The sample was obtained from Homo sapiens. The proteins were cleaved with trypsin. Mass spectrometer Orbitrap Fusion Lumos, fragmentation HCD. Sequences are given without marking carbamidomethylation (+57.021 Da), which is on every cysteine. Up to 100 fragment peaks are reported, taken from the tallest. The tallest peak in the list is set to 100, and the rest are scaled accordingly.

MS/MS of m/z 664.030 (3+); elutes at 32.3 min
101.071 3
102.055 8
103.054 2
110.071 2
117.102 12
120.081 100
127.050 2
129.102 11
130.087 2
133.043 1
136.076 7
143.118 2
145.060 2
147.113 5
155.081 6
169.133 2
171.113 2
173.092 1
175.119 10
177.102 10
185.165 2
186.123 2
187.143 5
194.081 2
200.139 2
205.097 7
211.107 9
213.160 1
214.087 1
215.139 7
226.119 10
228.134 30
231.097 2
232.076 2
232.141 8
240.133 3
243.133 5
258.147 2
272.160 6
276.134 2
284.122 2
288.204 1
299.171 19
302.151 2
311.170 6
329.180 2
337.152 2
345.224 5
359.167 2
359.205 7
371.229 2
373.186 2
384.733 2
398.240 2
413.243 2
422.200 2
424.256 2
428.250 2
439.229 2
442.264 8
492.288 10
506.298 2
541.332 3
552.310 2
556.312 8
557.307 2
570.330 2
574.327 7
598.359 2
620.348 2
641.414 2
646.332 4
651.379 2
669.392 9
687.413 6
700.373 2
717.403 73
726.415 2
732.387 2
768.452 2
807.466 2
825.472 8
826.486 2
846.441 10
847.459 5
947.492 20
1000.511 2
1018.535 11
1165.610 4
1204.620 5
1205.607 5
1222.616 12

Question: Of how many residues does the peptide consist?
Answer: 19 residues.

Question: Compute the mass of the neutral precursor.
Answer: 1989.068 Da, the result of (m/z minus 1.00728) times 3.

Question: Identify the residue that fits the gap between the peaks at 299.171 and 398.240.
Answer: A difference of 99.069 is observed; it matches valine (V), residue mass 99.068.

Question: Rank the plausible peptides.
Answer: VQAVSALVGFATEPQFLGR
Chance of being right: 99%
Other possibilities: -

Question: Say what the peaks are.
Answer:
y1: 175.119
y2: 232.141
y3: 345.224
y4: 492.288
y5: 620.348
y6: 717.403
y6++: 359.205
y7: 846.441
y8: 947.492
y9: 1018.535
y10: 1165.610
y11: 1222.616
b2: 228.134
b3: 299.171
b4: 398.240
b6: 556.312
b7: 669.392
b8: 768.452
b9: 825.472
y6-NH3: 700.373
y9-H2O: 1000.511
y11-H2O: 1204.620
y11-NH3: 1205.607
b2-NH3: 211.107
b7-H2O: 651.379
b9-H2O: 807.466
a2: 200.139
int. AV-CO: 143.118
int. AT-H2O: 155.081
int. AV: 171.113
int. AT: 173.092
int. GF-CO: 177.102
int. LV-CO: 185.165
int. GF: 205.097
int. LV: 213.160
int. PQ: 226.119
int. TE: 231.097
int. SAL: 272.160
int. QF: 276.134
int. AVSA: 329.180
int. VSAL: 371.229
int. PQF: 373.186
immonium Q: 101.071
immonium E: 102.055
immonium F: 120.081

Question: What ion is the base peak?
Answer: The peak at m/z 120.081 is assigned to immonium F, which represents the immonium ion of phenylalanine.

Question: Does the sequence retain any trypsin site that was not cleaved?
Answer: Zero missed sites.